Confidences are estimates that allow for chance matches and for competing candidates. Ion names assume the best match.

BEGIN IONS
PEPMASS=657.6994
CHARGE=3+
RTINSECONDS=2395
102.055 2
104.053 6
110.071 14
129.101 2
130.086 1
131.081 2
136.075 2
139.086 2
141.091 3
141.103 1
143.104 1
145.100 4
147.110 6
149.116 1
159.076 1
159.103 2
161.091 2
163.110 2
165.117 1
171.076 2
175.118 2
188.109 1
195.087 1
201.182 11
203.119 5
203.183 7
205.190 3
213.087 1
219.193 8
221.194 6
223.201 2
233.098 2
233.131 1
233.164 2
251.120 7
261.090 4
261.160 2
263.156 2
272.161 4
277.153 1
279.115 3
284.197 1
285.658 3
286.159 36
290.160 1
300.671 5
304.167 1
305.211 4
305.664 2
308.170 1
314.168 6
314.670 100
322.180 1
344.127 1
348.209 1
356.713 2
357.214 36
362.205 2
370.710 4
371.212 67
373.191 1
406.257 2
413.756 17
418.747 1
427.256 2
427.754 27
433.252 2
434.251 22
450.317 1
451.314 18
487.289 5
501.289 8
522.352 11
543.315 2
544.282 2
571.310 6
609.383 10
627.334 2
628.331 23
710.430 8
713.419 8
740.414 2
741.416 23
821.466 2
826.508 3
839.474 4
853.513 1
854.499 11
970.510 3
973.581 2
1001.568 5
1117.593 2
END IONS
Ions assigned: {"y1": 451.314, "y2": 522.352, "y3": 609.383, "y4": 710.430, "y5": 839.474, "y6": 970.510, "b1": 434.251, "b2": 571.310, "b2(2+)": 286.159, "b3": 628.331, "b3(2+)": 314.670, "b4": 741.416, "b4(2+)": 371.212, "b5": 854.499, "b5(2+)": 427.754, "b6": 1001.568, "b6(2+)": 501.289, "y5-H2O": 821.466, "b2-H2O(2+)": 277.153, "b3-H2O(2+)": 305.664, "b4-H2O(2+)": 362.205, "b5-H2O(2+)": 418.747, "a1": 406.257, "a2": 543.315, "a4": 713.419, "a5": 826.508, "int(SA-CO)": 131.081, "int(SA)": 159.076, "int(HG)": 195.087, "int(IF-CO)": 233.164, "int(FM-CO)": 251.120, "int(ME)": 261.090, "int(IF)": 261.160, "int(FM)": 279.115, "int(GLI)": 284.197, "int(HGL)": 308.170, "immonium E": 102.055, "immonium M": 104.053, "immonium H": 110.071, "tag ion": 305.211}
ID: [+304.2054]-EHGLIFMETSAK[+304.2054]
Probability: 0.99
Mods: an iTRAQ 8-plex tag on the N-terminus and an iTRAQ 8-plex tag on K12 | Chemical formula: C74[13C]14H143N21[15N]2O25S | Calculated mass: 1970.0757 Da | Error: +0.4 ppm | Backbone bonds with an ion: 11 of 11 | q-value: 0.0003 | Neutral mass: 1970.076 Da

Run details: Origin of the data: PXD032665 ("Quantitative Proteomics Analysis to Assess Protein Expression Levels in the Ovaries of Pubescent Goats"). The sample was taken from Capra hircus. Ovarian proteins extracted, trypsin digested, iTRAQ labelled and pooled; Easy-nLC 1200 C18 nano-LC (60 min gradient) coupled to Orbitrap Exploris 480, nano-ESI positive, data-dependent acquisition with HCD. Conditions of this sample: strain: Anhui white goat; material: ovary; itraq mix: prepubertal and pubertal ovaries. Proteins were cut into peptides with trypsin.